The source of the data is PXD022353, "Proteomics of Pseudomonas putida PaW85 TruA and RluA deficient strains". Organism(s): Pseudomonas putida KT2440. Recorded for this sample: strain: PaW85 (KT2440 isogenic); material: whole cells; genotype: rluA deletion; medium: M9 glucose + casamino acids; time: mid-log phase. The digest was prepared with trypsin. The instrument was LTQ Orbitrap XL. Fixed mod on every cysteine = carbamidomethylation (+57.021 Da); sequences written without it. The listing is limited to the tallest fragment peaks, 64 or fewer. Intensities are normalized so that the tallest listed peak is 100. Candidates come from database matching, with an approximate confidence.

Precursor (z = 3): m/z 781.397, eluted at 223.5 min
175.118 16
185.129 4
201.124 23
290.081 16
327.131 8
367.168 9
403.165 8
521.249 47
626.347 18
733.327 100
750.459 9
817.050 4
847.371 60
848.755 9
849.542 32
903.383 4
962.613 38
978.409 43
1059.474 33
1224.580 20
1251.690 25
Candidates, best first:
  LAGLRPAAVLCELMNPDGSMAR (prob. 90%)
Modified residues: only the fixed ones
Chemical formula: C98H168N30O30S3
Monoisotopic mass: 2341.1705 Da
Explained intensity: 76%
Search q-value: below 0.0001
Source protein: 3,4-dihydroxy-2-butanone 4-phosphate synthase (ribB, Q88QG4)
Location: 159-180
Organism: Pseudomonas putida
Observed mass: 2341.169 Da
Fragment matches: 175.118: y1, 185.129: b2, 290.081: internal-CE, 327.131: internal-NPD, 367.168: y7^2+, 403.165: internal-LCE, 521.249: y5, 626.347: b12^2+, 733.327: y7, 750.459: b8, 847.371: y8, 962.613: b10, 978.409: y9, 1251.690: b12